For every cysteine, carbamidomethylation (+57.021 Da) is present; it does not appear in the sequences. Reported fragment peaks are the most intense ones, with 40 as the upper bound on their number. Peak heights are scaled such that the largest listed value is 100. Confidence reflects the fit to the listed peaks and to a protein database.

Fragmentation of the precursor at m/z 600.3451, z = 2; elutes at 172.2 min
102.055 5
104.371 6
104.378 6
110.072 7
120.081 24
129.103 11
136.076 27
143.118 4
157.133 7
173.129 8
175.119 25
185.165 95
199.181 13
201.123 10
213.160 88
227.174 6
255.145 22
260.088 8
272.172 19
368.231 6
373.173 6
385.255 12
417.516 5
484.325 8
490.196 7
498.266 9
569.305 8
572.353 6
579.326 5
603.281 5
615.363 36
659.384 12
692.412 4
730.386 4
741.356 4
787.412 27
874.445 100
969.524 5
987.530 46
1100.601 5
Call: VLISGDMVLPR
Confidence: 99%
Close rivals: -
Mods: none; Mass error: +1.1 ppm; Intensity explained: 77%; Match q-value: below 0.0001; Source protein: Metallo-beta-lactamase domain protein (L490_4774, A0ABR4RG76); Location: 215-225; Species: Bordetella bronchiseptica; Measured neutral mass: 1198.676 Da
Peaks accounted for: 173.129 [int IS-CO], 175.119 [y1], 185.165 [a2], 199.181 [int LI-CO], 201.123 [int IS], 213.160 [b2], 227.174 [int LI], 255.145 [y2-NH3], 260.088 [int SGD], 272.172 [y2], 368.231 [y3-NH3], 373.173 [int ISGD], 385.255 [y3], 484.325 [y4], 615.363 [y5], 730.386 [y6], 787.412 [y7], 874.445 [y8], 969.524 [y9-H2O], 987.530 [y9]
Probable second peptide in the scan: SGALHLIPVGLGDAPPER (3+), giving 498.266 [y4], 569.305 [y5], 579.326 [b6], 692.412 [b7], 741.356 [y7]

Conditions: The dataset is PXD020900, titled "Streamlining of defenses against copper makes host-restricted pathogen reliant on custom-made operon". Source organism: Bordetella bronchiseptica. Peptides were produced with trypsin as the protease. What were the spectra measured on? Q Exactive.